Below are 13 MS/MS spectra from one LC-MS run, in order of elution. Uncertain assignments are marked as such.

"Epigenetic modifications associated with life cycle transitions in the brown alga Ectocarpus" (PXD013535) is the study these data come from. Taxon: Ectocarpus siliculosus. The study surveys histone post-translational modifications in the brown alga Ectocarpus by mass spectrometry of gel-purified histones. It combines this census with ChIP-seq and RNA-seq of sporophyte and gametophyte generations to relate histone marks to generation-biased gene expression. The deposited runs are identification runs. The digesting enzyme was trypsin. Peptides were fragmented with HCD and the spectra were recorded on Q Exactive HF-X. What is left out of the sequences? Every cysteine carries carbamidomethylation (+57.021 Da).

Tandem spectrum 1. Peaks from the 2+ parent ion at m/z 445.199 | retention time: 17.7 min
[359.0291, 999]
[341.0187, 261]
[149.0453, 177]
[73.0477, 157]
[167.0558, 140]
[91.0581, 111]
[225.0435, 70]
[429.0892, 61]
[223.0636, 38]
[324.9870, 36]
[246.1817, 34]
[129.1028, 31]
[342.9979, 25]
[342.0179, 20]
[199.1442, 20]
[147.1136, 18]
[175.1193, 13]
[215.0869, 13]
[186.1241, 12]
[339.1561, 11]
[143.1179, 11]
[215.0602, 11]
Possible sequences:
  NHGSDFGR (very weak)
Fragment ions: 175.12: y1

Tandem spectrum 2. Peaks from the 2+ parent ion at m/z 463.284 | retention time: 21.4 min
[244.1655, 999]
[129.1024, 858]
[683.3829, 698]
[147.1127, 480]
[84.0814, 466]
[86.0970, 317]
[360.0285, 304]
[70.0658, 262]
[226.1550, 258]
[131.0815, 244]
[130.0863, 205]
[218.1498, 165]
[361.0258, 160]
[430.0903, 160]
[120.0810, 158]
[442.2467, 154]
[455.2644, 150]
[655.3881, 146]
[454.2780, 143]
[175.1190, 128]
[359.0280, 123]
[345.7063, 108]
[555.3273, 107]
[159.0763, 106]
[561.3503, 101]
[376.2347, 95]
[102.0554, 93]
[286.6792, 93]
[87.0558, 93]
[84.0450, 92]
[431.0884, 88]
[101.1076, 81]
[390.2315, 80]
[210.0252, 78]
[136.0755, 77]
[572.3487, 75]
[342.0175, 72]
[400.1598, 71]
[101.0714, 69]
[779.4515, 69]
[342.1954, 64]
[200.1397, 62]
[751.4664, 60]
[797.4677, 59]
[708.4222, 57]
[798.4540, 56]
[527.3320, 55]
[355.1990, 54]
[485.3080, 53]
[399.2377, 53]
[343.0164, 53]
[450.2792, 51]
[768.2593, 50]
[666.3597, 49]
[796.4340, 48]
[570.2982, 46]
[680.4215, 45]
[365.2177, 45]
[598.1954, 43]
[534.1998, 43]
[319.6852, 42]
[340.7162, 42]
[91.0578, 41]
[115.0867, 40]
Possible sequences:
  RIYKFAK (weak)
Fragment ions: 84.08: immonium K-NH3; 86.10: immonium L/I; 101.11: immonium K; 120.08: immonium F; 129.10: y1-H2O; 130.09: y1-NH3; 136.08: immonium Y; 147.11: y1; 200.14: y2-H2O; 218.15: y2; 345.71: b5-H2O^2; 365.22: y3; 390.23: b6^2; 454.28: prec-H2O^2; 561.35: b4; 680.42: a5; 708.42: b5; 779.45: b6

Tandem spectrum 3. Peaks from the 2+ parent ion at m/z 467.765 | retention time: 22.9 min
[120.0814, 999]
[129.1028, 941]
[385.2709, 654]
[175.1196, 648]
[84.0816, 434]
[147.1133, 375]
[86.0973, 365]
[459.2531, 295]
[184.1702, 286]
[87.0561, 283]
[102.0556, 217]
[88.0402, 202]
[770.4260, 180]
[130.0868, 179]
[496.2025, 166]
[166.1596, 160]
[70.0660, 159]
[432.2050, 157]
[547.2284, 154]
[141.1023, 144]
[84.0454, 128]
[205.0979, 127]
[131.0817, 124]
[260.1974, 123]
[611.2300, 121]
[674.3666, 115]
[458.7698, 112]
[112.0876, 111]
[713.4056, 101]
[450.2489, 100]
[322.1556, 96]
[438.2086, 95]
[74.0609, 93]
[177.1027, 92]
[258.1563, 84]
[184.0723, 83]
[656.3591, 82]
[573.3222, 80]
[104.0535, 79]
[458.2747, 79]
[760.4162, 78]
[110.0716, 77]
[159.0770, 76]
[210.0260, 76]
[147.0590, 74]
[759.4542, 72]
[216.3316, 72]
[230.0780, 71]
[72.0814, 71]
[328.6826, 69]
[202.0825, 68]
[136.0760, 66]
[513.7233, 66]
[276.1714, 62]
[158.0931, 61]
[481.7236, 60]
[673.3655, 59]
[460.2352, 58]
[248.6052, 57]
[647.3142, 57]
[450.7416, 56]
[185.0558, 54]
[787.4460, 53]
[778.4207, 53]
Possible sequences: unassigned

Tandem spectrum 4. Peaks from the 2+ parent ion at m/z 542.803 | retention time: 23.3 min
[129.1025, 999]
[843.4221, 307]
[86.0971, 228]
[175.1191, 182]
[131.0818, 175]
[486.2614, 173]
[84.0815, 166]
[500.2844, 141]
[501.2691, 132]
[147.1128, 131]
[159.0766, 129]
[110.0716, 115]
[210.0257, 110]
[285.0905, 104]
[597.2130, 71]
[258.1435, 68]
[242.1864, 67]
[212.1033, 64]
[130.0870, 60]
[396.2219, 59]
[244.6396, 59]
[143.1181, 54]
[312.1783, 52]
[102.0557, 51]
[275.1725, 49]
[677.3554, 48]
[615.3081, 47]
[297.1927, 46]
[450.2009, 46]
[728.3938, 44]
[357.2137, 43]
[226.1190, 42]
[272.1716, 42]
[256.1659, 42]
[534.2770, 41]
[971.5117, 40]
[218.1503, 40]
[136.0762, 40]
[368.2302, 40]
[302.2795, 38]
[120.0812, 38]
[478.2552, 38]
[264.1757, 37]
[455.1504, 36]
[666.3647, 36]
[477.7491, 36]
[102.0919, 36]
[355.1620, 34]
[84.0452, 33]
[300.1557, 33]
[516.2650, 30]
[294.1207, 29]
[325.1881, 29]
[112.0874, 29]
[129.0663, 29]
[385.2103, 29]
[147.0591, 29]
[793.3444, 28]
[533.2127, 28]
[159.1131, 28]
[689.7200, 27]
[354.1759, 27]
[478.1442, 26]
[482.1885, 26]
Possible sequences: no confident match

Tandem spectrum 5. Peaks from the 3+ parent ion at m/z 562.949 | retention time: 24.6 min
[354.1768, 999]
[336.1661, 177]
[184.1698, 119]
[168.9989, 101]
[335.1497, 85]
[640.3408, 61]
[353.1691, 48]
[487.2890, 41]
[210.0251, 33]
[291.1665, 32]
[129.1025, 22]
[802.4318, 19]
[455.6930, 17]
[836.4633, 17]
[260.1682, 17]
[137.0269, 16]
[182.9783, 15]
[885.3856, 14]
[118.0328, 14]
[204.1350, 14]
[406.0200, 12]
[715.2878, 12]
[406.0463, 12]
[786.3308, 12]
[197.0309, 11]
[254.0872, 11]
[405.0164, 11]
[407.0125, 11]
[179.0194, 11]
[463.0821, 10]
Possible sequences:
  REDAENAVSQFHKR (weak)
Fragment ions: 715.29: b6; 786.33: b7; 802.43: y6

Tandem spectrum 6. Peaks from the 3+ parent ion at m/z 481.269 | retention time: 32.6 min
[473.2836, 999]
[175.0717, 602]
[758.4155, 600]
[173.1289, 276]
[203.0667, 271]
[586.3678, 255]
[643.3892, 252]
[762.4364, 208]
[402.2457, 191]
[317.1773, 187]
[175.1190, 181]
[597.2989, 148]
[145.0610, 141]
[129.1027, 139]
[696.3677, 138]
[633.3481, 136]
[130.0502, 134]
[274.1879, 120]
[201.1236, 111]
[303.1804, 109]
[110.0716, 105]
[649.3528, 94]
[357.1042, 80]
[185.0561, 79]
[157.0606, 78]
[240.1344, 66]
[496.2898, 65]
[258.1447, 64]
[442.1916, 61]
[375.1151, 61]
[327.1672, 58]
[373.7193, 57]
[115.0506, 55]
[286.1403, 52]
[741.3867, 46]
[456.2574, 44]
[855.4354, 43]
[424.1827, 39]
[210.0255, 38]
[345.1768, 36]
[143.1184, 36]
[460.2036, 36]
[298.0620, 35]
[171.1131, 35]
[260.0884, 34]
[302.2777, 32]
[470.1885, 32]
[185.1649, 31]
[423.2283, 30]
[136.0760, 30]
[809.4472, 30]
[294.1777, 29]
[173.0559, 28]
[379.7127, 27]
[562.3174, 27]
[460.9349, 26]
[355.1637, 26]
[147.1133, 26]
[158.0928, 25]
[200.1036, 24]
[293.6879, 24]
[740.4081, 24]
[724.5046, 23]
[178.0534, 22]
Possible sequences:
  ERPIHIVSTYAR (moderate)
Fragment ions: 110.07: immonium H; 136.08: immonium Y; 158.09: y1-NH3; 175.12: y1; 240.13: b4-NH3^2; 317.18: b5^2; 373.72: b6^2; 496.29: b4; 597.30: y5; 633.35: b5; 696.37: y6; 809.45: y7

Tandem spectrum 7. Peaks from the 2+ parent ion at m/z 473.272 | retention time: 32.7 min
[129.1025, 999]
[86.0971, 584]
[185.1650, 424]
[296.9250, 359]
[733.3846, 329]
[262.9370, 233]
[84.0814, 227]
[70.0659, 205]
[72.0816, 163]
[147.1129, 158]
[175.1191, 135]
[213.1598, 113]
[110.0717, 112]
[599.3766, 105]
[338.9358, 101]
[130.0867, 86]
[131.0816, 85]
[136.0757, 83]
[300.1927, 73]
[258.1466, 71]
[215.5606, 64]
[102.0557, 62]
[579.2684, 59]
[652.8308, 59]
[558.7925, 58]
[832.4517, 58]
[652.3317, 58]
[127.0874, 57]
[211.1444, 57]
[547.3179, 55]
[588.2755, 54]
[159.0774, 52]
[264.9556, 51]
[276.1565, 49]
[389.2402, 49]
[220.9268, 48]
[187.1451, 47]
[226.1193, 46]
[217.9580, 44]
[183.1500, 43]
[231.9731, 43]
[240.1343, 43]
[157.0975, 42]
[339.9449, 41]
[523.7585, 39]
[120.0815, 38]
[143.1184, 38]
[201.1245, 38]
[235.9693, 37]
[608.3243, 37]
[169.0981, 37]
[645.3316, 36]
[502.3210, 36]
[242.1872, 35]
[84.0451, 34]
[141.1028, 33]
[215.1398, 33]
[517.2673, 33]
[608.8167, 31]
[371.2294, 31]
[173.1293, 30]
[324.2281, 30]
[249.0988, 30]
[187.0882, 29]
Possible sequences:
  IVGETIGTR (weak)
Fragment ions: 72.08: immonium V; 84.05: immonium E-H2O; 86.10: immonium L/I; 102.06: immonium E; 175.12: y1; 185.17: a2; 213.16: b2; 242.19: a3; 547.32: y5; 733.38: y7; 832.45: y8

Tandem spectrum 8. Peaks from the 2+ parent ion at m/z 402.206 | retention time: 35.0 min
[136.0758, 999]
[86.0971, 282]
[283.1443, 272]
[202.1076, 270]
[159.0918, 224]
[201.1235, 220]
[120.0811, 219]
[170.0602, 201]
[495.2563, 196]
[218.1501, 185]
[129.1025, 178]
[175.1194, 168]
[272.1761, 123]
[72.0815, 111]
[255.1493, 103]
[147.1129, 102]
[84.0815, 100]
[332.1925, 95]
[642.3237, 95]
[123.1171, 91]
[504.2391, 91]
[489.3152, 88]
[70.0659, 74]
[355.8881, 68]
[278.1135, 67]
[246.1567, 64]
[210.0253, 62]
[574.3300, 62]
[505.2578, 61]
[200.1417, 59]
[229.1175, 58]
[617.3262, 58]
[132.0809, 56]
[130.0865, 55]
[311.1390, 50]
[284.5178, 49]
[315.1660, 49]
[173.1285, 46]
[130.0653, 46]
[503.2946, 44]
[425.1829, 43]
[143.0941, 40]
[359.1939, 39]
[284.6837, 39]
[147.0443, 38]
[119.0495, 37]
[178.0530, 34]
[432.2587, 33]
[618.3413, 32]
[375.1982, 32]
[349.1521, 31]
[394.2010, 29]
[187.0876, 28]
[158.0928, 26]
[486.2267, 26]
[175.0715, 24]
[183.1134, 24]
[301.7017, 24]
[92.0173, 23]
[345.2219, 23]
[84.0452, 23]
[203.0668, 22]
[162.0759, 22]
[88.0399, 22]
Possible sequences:
  WINGDAK (moderate)
Fragment ions: 84.08: immonium K-NH3; 86.10: immonium L/I; 88.04: immonium D; 129.10: y1-H2O; 130.09: y1-NH3; 147.11: y1; 159.09: immonium W; 187.09: y4-NH3^2; 201.12: y2-NH3; 218.15: y2; 272.18: a2; 315.17: y3-H2O; 486.23: y5-H2O; 504.24: y5; 617.33: y6

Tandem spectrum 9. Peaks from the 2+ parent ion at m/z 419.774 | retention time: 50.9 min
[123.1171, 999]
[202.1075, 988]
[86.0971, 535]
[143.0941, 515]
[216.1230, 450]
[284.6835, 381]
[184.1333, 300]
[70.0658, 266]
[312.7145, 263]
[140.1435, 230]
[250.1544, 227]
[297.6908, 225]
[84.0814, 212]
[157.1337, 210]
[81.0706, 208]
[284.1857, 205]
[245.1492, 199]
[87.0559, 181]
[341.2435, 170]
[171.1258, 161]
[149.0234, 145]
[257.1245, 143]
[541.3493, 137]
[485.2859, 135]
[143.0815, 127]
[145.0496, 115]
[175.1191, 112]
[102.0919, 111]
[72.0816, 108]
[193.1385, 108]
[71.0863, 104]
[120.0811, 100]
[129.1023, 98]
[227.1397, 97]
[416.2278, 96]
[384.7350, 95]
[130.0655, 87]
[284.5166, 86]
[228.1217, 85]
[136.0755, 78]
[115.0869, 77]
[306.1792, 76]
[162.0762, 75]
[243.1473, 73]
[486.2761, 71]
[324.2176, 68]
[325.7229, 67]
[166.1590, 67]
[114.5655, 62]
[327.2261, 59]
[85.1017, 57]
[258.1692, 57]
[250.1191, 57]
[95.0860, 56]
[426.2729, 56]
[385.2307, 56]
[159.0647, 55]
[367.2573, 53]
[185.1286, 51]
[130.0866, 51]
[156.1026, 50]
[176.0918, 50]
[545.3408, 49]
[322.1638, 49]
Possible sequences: no reliable match

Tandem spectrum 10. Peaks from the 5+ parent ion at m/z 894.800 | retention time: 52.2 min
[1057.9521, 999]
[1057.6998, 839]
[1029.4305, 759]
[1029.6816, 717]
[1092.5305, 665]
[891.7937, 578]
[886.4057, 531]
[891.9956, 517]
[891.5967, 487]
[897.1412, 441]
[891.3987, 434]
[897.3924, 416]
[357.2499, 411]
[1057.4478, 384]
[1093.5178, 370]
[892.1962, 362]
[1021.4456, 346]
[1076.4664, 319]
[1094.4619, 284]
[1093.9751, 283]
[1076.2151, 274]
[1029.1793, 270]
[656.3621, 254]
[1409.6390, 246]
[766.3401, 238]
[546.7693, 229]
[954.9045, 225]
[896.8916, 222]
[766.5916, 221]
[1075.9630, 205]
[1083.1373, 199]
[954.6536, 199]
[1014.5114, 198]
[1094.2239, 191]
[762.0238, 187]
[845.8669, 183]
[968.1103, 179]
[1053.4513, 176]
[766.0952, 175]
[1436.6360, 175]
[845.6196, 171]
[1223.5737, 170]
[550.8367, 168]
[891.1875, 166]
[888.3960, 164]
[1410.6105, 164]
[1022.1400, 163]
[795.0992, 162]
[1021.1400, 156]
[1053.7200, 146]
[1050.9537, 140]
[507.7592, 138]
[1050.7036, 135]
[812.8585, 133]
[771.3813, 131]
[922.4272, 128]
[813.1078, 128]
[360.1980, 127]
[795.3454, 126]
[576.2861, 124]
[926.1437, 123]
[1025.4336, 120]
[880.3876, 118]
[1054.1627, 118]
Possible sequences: unidentified

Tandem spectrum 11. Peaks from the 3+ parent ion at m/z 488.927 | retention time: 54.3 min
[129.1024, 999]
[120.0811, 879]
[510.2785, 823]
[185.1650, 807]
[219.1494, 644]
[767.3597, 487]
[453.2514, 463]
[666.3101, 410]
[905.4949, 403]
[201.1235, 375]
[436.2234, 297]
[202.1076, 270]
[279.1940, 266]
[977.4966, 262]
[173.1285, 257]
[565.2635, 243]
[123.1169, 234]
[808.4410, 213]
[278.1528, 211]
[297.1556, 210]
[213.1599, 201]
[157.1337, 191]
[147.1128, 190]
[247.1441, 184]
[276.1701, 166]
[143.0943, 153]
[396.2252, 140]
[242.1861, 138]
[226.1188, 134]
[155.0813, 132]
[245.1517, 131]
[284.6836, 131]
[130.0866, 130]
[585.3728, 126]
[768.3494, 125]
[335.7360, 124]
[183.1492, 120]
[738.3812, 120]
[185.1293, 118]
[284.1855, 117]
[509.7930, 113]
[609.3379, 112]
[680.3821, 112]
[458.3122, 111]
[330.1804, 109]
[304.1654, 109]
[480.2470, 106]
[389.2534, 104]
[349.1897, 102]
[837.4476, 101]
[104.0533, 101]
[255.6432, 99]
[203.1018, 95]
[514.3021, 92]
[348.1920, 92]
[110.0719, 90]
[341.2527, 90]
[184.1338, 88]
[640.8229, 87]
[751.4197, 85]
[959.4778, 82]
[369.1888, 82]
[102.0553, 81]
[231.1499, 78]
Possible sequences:
  LADAEKVIDAYTR (weak)
Fragment ions: 102.06: immonium E; 157.13: a2; 185.13: b2; 276.17: y2; 640.82: y11^2; 738.38: y6; 837.45: y7
Likely interfering peptide: FVTVLPGAAVPHTR, 3+, precursor 488.95. Ions: 247.14: b2; 348.19: b3; 510.28: y4; 680.38: y6; 751.42: y7; 808.44: y8; 905.49: y9

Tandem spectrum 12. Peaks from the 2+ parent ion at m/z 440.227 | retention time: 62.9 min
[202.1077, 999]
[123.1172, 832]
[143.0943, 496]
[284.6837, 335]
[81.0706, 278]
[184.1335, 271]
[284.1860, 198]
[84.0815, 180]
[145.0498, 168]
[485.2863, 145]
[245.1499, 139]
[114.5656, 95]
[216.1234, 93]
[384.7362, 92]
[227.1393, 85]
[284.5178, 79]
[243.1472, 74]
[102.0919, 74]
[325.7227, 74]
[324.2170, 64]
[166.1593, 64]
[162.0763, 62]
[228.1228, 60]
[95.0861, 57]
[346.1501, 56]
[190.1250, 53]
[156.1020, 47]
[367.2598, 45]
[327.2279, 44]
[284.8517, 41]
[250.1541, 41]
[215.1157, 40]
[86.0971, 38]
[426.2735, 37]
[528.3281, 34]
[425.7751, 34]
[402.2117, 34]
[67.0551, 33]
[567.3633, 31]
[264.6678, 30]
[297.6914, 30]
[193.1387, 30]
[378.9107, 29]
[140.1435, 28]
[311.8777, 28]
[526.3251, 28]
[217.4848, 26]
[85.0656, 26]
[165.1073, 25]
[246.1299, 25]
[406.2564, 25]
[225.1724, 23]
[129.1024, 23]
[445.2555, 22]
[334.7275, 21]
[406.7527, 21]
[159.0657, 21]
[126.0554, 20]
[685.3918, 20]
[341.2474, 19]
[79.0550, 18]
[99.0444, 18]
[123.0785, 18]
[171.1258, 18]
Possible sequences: no confident match

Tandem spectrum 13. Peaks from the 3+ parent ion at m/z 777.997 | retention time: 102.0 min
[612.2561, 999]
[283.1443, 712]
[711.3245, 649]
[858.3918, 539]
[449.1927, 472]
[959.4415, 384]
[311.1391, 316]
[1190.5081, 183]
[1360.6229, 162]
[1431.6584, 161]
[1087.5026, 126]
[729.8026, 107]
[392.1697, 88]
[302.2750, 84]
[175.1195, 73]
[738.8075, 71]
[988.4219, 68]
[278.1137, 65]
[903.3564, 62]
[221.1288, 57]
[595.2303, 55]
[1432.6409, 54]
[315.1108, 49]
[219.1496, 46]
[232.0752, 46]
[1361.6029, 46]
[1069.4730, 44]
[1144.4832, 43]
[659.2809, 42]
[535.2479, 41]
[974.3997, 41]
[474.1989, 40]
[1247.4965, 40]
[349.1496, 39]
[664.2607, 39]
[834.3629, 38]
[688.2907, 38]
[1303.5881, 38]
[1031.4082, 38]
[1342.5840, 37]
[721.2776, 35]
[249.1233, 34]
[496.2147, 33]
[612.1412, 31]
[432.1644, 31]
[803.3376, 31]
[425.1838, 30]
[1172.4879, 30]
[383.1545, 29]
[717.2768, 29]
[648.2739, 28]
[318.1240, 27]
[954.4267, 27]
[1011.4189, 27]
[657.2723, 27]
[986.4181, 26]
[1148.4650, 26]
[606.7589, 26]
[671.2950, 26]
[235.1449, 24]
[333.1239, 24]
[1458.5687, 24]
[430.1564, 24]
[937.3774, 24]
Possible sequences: none found